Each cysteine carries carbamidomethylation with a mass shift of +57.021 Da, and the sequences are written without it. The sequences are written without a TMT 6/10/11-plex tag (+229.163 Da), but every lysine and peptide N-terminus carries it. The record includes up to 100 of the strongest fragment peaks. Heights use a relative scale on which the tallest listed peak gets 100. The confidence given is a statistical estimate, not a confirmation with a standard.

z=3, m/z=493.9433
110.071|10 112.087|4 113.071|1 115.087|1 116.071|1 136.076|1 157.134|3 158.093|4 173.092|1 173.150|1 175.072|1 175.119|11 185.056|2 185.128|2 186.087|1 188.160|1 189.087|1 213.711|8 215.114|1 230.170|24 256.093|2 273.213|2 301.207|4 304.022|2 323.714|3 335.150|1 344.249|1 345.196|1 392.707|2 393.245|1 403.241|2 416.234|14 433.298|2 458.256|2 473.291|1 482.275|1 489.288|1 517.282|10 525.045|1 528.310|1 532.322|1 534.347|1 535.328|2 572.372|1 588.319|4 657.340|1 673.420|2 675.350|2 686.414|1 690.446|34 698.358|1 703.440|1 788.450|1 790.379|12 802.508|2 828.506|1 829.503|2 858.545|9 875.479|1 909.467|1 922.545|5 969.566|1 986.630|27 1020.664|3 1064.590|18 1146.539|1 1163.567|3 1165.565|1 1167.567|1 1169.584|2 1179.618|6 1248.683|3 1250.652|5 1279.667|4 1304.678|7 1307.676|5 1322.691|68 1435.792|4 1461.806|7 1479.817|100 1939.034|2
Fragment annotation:
112.09	R-NH3 immonium
158.09	y1-NH3
175.12	y1
215.11	y2-NH3
230.17	cleaved tag
273.21	a1
301.21	b1
403.24	y5++
416.23	b2
482.28	y7++
489.29	a3
517.28	b3
572.37	y3-NH3
588.32	b4
657.34	b5-H2O
673.42	y4-NH3
675.35	b5
690.45	y4
788.45	y5-NH3
790.38	b6
875.48	y6-NH3
1064.59	y8
1179.62	y9
1248.68	b8
1479.82	precursor
Suggested sequence: ADTASDTKGR
Probability: 0.99
Competing matches: none close
PTMs: only the fixed ones
Elemental formula: C55[13C]8H108N16[15N]2O22
Precursor error: -0.9 ppm
Cleavages seen: 8 of 9
Protein's organism: Homo sapiens
Neutral mass: 1478.808 Da

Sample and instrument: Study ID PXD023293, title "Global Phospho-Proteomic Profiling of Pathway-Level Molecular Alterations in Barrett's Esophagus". Organism: Homo sapiens. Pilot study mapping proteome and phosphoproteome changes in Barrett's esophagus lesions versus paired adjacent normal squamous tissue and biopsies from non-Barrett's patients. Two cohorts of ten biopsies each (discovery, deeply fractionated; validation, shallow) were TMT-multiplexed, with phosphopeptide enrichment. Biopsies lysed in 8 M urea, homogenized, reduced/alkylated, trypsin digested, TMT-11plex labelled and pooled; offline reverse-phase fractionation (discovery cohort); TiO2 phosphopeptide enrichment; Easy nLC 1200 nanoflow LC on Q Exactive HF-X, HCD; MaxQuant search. Recorded for this sample: material: esophageal biopsy; multiplexed: Barrett's esophagus, paired adjacent normal and non-Barrett's control biopsies. Protein digestion was performed with trypsin. The instrument used was Q Exactive HF-X. Note that fragments of known charge are reported as if singly charged.